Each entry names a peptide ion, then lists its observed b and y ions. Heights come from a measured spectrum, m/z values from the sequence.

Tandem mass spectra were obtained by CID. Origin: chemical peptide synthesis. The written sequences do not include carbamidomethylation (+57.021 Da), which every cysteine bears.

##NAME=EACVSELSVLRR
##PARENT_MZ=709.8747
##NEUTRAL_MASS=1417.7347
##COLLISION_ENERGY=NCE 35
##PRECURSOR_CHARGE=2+
m/z:361.12, ab:18, id:b3
m/z:372.25, ab:18, id:y6^2
m/z:480.29, ab:12, id:y8^2
m/z:529.82, ab:18, id:y9^2
m/z:609.83, ab:29, id:y10^2
m/z:630.40, ab:12, id:y5
m/z:645.35, ab:100, id:y11^2
m/z:743.49, ab:35, id:y6
m/z:959.56, ab:12, id:y8
m/z:1244.63, ab:53, id:b11

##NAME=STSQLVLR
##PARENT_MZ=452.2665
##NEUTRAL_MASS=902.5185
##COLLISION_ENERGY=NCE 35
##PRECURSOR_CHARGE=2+
m/z:175.12, ab:14, id:y1
m/z:189.09, ab:29, id:b2
m/z:288.20, ab:41, id:y2
m/z:358.23, ab:37, id:y6^2
m/z:387.27, ab:45, id:y3
m/z:404.18, ab:12, id:b4
m/z:408.75, ab:4, id:y7^2
m/z:500.36, ab:39, id:y4
m/z:517.26, ab:18, id:b5
m/z:616.33, ab:18, id:b6
m/z:628.41, ab:16, id:y5
m/z:715.45, ab:100, id:y6
m/z:729.41, ab:12, id:b7

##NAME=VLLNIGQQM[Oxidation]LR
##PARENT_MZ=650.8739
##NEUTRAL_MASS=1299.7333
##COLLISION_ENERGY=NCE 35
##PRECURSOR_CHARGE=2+
m/z:213.16, ab:7, id:b2
m/z:288.20, ab:3, id:y2
m/z:326.24, ab:5, id:b3
m/z:431.23, ab:3, id:y7^2
m/z:435.24, ab:8, id:y3
m/z:440.29, ab:14, id:b4
m/z:488.26, ab:9, id:y8^2
m/z:544.80, ab:51, id:y9^2
m/z:553.37, ab:24, id:b5
m/z:563.30, ab:13, id:y4
m/z:601.34, ab:7, id:y10^2
m/z:610.39, ab:3, id:b6
m/z:691.36, ab:11, id:y5
m/z:738.45, ab:4, id:b7
m/z:748.38, ab:100, id:y6
m/z:861.46, ab:21, id:y7
m/z:866.51, ab:2, id:b8
m/z:975.50, ab:26, id:y8
m/z:1013.54, ab:2, id:b9
m/z:1088.59, ab:9, id:y9
m/z:1126.63, ab:6, id:b10

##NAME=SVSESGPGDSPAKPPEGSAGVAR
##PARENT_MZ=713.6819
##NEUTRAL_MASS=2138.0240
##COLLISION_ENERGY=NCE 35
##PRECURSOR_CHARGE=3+
m/z:402.25, ab:1, id:y4
m/z:403.18, ab:2, id:b4
m/z:422.22, ab:2, id:y9^2
m/z:470.75, ab:64, id:y10^2
m/z:473.28, ab:2, id:y5
m/z:490.21, ab:3, id:b5
m/z:534.79, ab:5, id:y11^2
m/z:547.24, ab:3, id:b6
m/z:560.32, ab:1, id:y6
m/z:600.28, ab:1, id:b13^2
m/z:617.34, ab:4, id:y7
m/z:618.84, ab:20, id:y13^2
m/z:648.81, ab:2, id:b14^2
m/z:662.35, ab:23, id:y14^2
m/z:746.38, ab:1, id:y8
m/z:748.38, ab:3, id:y16^2
m/z:761.85, ab:1, id:b16^2
m/z:796.90, ab:49, id:y17^2
m/z:816.34, ab:6, id:b9
m/z:825.42, ab:41, id:y18^2
m/z:843.43, ab:6, id:y9
m/z:868.93, ab:47, id:y19^2
m/z:903.37, ab:5, id:b10
m/z:933.45, ab:13, id:y20^2
m/z:940.48, ab:20, id:y10
m/z:976.97, ab:100, id:y21^2
m/z:1071.46, ab:7, id:b12
m/z:1199.55, ab:13, id:b13

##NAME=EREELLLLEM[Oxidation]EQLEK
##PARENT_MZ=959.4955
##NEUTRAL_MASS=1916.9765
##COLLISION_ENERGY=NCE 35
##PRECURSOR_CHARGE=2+
m/z:389.24, ab:6, id:y3
m/z:517.30, ab:12, id:y4
m/z:544.24, ab:19, id:b4
m/z:657.32, ab:19, id:b5
m/z:752.40, ab:12, id:y12^2
m/z:765.38, ab:12, id:b12^2
m/z:770.40, ab:31, id:b6
m/z:793.38, ab:25, id:y6
m/z:821.92, ab:12, id:b13^2
m/z:883.49, ab:69, id:b7
m/z:886.44, ab:19, id:b14^2
m/z:894.97, ab:100, id:y14^2
m/z:922.42, ab:38, id:y7
m/z:996.57, ab:62, id:b8
m/z:1035.50, ab:44, id:y8
m/z:1125.61, ab:38, id:b9
m/z:1148.59, ab:25, id:y9
m/z:1261.67, ab:12, id:y10
m/z:1272.65, ab:19, id:b10
m/z:1374.75, ab:12, id:y11
m/z:1401.69, ab:19, id:b11
m/z:1529.75, ab:19, id:b12
m/z:1642.84, ab:19, id:b13
m/z:1771.88, ab:25, id:b14

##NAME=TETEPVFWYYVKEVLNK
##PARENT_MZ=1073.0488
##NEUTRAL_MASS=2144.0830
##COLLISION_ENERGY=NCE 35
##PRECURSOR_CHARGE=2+
m/z:374.24, ab:5, id:y3
m/z:461.19, ab:3, id:b4
m/z:473.31, ab:7, id:y4
m/z:496.79, ab:1, id:y8^2
m/z:602.35, ab:10, id:y5
m/z:657.31, ab:4, id:b6
m/z:671.36, ab:2, id:y10^2
m/z:730.45, ab:16, id:y6
m/z:744.90, ab:8, id:y11^2
m/z:794.43, ab:2, id:y12^2
m/z:804.38, ab:6, id:b7
m/z:829.51, ab:12, id:y7
m/z:842.96, ab:100, id:y13^2
m/z:907.48, ab:11, id:y14^2
m/z:942.97, ab:1, id:b15^2
m/z:958.00, ab:46, id:y15^2
m/z:990.46, ab:7, id:b8
m/z:992.58, ab:31, id:y8
m/z:1000.00, ab:2, id:b16^2
m/z:1022.52, ab:2, id:y16^2
m/z:1153.52, ab:5, id:b9
m/z:1155.64, ab:48, id:y9
m/z:1316.58, ab:3, id:b10
m/z:1341.72, ab:56, id:y10
m/z:1415.65, ab:5, id:b11
m/z:1488.79, ab:41, id:y11
m/z:1543.75, ab:1, id:b12
m/z:1587.86, ab:6, id:y12
m/z:1672.79, ab:7, id:b13
m/z:1684.91, ab:53, id:y13
m/z:1771.86, ab:14, id:b14
m/z:1813.95, ab:3, id:y14
m/z:1884.94, ab:9, id:b15
m/z:1915.00, ab:2, id:y15
m/z:1998.98, ab:1, id:b16

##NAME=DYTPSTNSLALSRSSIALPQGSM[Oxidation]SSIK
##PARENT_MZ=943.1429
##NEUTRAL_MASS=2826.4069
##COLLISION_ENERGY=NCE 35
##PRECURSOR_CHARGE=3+
m/z:380.15, ab:6, id:b3
m/z:434.26, ab:1, id:y4
m/z:475.73, ab:14, id:y9^2
m/z:477.20, ab:2, id:b4
m/z:532.28, ab:4, id:y10^2
m/z:564.23, ab:1, id:b5
m/z:567.79, ab:1, id:y11^2
m/z:581.30, ab:1, id:y5
m/z:624.34, ab:2, id:y12^2
m/z:668.33, ab:3, id:y6
m/z:711.37, ab:1, id:y14^2
m/z:725.35, ab:5, id:y7
m/z:747.37, ab:2, id:b14^2
m/z:779.32, ab:1, id:b7
m/z:789.42, ab:2, id:y15^2
m/z:790.88, ab:1, id:b15^2
m/z:832.94, ab:9, id:y16^2
m/z:847.42, ab:8, id:b16^2
m/z:853.41, ab:4, id:y8
m/z:866.35, ab:4, id:b8
m/z:882.94, ab:10, id:b17^2
m/z:889.48, ab:7, id:y17^2
m/z:925.00, ab:24, id:y18^2
m/z:950.46, ab:39, id:y9
m/z:979.44, ab:3, id:b9
m/z:981.54, ab:1, id:y19^2
m/z:1025.05, ab:3, id:y20^2
m/z:1050.47, ab:2, id:b10
m/z:1052.04, ab:3, id:b20^2
m/z:1063.55, ab:13, id:y10
m/z:1080.55, ab:4, id:b21^2
m/z:1082.08, ab:4, id:y21^2
m/z:1124.07, ab:1, id:b22^2
m/z:1132.60, ab:4, id:y22^2
m/z:1134.58, ab:14, id:y11
m/z:1163.56, ab:3, id:b11
m/z:1176.12, ab:7, id:y23^2
m/z:1224.64, ab:100, id:y24^2
m/z:1241.10, ab:2, id:b24^2
m/z:1247.67, ab:2, id:y12
m/z:1250.59, ab:2, id:b12
m/z:1275.17, ab:15, id:y25^2
m/z:1284.62, ab:3, id:b25^2
m/z:1334.70, ab:1, id:y13
m/z:1341.16, ab:4, id:b26^2
m/z:1877.96, ab:3, id:b18

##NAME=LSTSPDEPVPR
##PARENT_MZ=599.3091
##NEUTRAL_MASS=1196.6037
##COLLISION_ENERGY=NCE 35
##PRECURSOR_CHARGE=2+
m/z:175.12, ab:1, id:y1
m/z:201.12, ab:6, id:b2
m/z:272.17, ab:20, id:y2
m/z:356.68, ab:1, id:y6^2
m/z:371.24, ab:20, id:y3
m/z:389.20, ab:10, id:b4
m/z:405.21, ab:38, id:y7^2
m/z:448.73, ab:11, id:y8^2
m/z:468.29, ab:42, id:y4
m/z:486.26, ab:3, id:b5
m/z:499.25, ab:13, id:y9^2
m/z:542.77, ab:5, id:y10^2
m/z:712.36, ab:7, id:y6
m/z:730.33, ab:4, id:b7
m/z:809.42, ab:100, id:y7
m/z:827.38, ab:3, id:b8
m/z:896.45, ab:26, id:y8
m/z:926.45, ab:34, id:b9
m/z:997.49, ab:15, id:y9
m/z:1023.50, ab:2, id:b10
m/z:1084.53, ab:4, id:y10

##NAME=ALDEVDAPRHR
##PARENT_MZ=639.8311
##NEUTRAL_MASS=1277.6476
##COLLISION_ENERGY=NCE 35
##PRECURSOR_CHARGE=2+
m/z:300.16, ab:6, id:b3
m/z:312.18, ab:10, id:y2
m/z:318.69, ab:100, id:y5^2
m/z:376.20, ab:4, id:y6^2
m/z:425.74, ab:15, id:y7^2
m/z:429.20, ab:8, id:b4
m/z:468.28, ab:4, id:y3
m/z:490.26, ab:51, id:y8^2
m/z:528.27, ab:5, id:b5
m/z:547.77, ab:8, id:y9^2
m/z:565.33, ab:10, id:y4
m/z:604.31, ab:3, id:y10^2
m/z:643.29, ab:1, id:b6
m/z:714.33, ab:2, id:b7
m/z:751.40, ab:5, id:y6
m/z:850.46, ab:1, id:y7
m/z:967.48, ab:9, id:b9
m/z:1104.54, ab:27, id:b10

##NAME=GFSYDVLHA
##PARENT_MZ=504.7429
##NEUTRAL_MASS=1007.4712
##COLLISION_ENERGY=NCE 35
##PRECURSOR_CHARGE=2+
m/z:205.10, ab:24, id:b2
m/z:227.11, ab:7, id:y2
m/z:292.13, ab:15, id:b3
m/z:340.20, ab:10, id:y3
m/z:402.70, ab:14, id:y7^2
m/z:439.27, ab:13, id:y4
m/z:455.19, ab:6, id:b4
m/z:460.22, ab:20, id:b8^2
m/z:476.23, ab:18, id:y8^2
m/z:554.29, ab:26, id:y5
m/z:570.22, ab:7, id:b5
m/z:669.29, ab:5, id:b6
m/z:717.36, ab:31, id:y6
m/z:782.37, ab:10, id:b7
m/z:804.39, ab:100, id:y7
m/z:919.43, ab:2, id:b8

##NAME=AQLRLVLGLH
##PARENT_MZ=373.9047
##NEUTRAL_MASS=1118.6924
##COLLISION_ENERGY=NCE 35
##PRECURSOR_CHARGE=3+
m/z:156.08, ab:3, id:y1
m/z:200.10, ab:11, id:b2
m/z:220.14, ab:3, id:y4^2
m/z:235.15, ab:1, id:b4^2
m/z:269.16, ab:1, id:y2
m/z:291.69, ab:2, id:b5^2
m/z:326.18, ab:10, id:y3
m/z:341.22, ab:18, id:b6^2
m/z:397.77, ab:5, id:b7^2
m/z:404.26, ab:7, id:y7^2
m/z:439.27, ab:24, id:y4
m/z:460.81, ab:100, id:y8^2
m/z:469.29, ab:2, id:b4
m/z:524.83, ab:7, id:y9^2
m/z:538.33, ab:2, id:y5
m/z:582.37, ab:3, id:b5
m/z:681.44, ab:3, id:b6